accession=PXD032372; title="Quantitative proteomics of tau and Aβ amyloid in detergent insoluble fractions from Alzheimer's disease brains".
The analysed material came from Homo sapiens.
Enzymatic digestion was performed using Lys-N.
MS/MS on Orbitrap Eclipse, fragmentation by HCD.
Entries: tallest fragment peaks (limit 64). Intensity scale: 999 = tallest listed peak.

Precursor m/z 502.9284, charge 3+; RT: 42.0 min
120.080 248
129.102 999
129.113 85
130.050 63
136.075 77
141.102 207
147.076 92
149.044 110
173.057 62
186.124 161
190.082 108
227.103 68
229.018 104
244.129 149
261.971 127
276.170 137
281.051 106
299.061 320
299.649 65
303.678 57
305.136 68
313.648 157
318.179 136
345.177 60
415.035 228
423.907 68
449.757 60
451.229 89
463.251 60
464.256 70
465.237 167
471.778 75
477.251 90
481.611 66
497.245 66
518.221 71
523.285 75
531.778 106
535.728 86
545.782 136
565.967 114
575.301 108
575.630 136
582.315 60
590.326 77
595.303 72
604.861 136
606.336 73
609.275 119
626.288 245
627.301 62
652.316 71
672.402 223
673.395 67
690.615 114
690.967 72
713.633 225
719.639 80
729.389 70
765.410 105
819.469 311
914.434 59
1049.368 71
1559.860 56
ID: KDSTGHVGFIFKNG [0.90]
Modified residues: none
Monoisotopic mass: 1505.7627 Da
Precursor mass error: +0.5 ppm
Cleavages seen: 4 of 13
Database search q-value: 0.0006
Protein match: Syntenin-1 (SDCBP, O00560)
Organism: Homo sapiens
Order not shown by the fragments: K1-D2, S3-H6, V7-F11, N13-G14
Peak assignments:
120.080 248 immonium F
129.102 999 ?
129.113 85 ?
130.050 63 ?
136.075 77 ?
141.102 207 ?
147.076 92 ?
149.044 110 ?
173.057 62 y(2)-NH3
186.124 161 ?
190.082 108 y(2)
227.103 68 b(2)-NH3
229.018 104 ?
244.129 149 b(2)
261.971 127 ?
276.170 137 ?
281.051 106 ?
299.061 320 ?
299.649 65 ?
303.678 57 ?
305.136 68 b(6)-NH3²⁺
313.648 157 b(6)²⁺
318.179 136 y(3)
345.177 60 ?
415.035 228 ?
423.907 68 ?
449.757 60 ?
451.229 89 ?
463.251 60 ?
464.256 70 ?
465.237 167 ?
471.778 75 ?
477.251 90 ?
481.611 66 ?
497.245 66 ?
518.221 71 ?
523.285 75 ?
531.778 106 ?
535.728 86 ?
545.782 136 ?
565.967 114 ?
575.301 108 ?
575.630 136 ?
582.315 60 ?
590.326 77 ?
595.303 72 b(11)²⁺
604.861 136 ?
606.336 73 ?
609.275 119 ?
626.288 245 b(6)
627.301 62 ?
652.316 71 ?
672.402 223 ?
673.395 67 ?
690.615 114 ?
690.967 72 ?
713.633 225 ?
719.639 80 ?
729.389 70 ?
765.410 105 ?
819.469 311 ?
914.434 59 ?
1049.368 71 ?
1559.860 56 ?